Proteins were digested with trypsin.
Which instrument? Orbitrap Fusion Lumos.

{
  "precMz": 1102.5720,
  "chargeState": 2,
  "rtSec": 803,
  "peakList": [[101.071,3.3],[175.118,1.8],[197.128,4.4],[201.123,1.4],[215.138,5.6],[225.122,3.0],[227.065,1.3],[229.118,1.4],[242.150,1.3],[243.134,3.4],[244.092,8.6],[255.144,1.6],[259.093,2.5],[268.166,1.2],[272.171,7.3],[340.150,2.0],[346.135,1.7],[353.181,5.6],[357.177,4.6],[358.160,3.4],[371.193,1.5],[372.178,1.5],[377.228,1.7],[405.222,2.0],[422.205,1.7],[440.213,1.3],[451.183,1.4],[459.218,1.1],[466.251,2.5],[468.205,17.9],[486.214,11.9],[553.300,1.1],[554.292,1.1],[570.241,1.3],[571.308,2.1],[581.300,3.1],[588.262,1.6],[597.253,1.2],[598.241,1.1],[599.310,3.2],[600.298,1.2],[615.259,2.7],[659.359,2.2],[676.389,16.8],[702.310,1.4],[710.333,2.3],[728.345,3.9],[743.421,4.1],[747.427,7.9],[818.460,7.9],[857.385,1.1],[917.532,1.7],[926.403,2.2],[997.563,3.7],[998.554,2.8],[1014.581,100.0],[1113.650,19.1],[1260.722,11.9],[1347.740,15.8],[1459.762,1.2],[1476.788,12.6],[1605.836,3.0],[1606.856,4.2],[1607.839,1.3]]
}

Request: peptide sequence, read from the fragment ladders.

The precursor ion at m/z 1102.5720 carries charge 2+, so its neutral mass is 2203.129 Da.

The y series goes from the C-terminus, and its starting value is water plus a proton (19.018):
y1 175.118: +156.100 = R
y2 272.171: +97.053 = P
y4 466.251: +194.080 = perhaps G + H (order unknown)
y6 676.389: +210.138 = perhaps L/I + P (order unknown)
y7 747.427: +71.038 = A
y8 818.460: +71.033 = A
y9 917.532: +99.072 = V
y10 1014.581: +97.049 = P
y11 1113.650: +99.069 = V
y12 1260.722: +147.072 = F
y13 1347.740: +87.018 = S
y14 1476.788: +129.048 = E
y15 1605.836: +129.048 = E
Subtract the last y ion from the whole peptide (MH+): 598.30 = a gap (residues unknown)

Starting from a proton (1.007), the b series reads from the N-terminus:
b2 243.134: +242.127 = perhaps E + L/I, or K + N (order unknown)
b3 371.193: +128.059 = Q
b4 486.214: +115.021 = D
b5 599.310: +113.096 = L/I
b6 728.345: +129.035 = E
b7 857.385: +129.040 = E

From these steps alone: (242.127 Da)QDLEESFVPVAA(210.138 Da)(194.080 Da)PR. Mass does not tell L from I, so L stands for either.

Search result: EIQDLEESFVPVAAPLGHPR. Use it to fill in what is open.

242.127: EI, 242.127 by calculation
210.138: PL, 210.137 by calculation
194.080: GH, 194.080 by calculation
Its calculated mass is 2203.127 Da, and the precursor gives 2203.129.

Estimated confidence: 0.99
Fragment matches: immonium Q 101.071, y1 175.118, internal VP 197.128, internal DL-CO 201.123, a2 215.138, b2-H2O 225.122, internal DL 229.118, internal IQ 242.150, b2 243.134, internal QD 244.092, y2-NH3 255.144, internal EE 259.093, internal PVA 268.166, y2 272.171, internal DLE-H2O 340.150, b3-H2O 353.181, internal IQD 357.177, internal DLE 358.160, b3 371.193, internal LEE 372.178, internal PLGH 405.222, y4 466.251, b4-H2O 468.205, b4 486.214, a5 571.308, b5-H2O 581.300, b5 599.310, y6-NH3 659.359, y6 676.389, b6-H2O 710.333, b6 728.345, y7 747.427, y8 818.460, b7 857.385, y9 917.532, b8-H2O 926.403, y10-NH3 997.563, y10 1014.581, y11 1113.650, y12 1260.722, y13 1347.740, y14-NH3 1459.762, y14 1476.788, y15 1605.836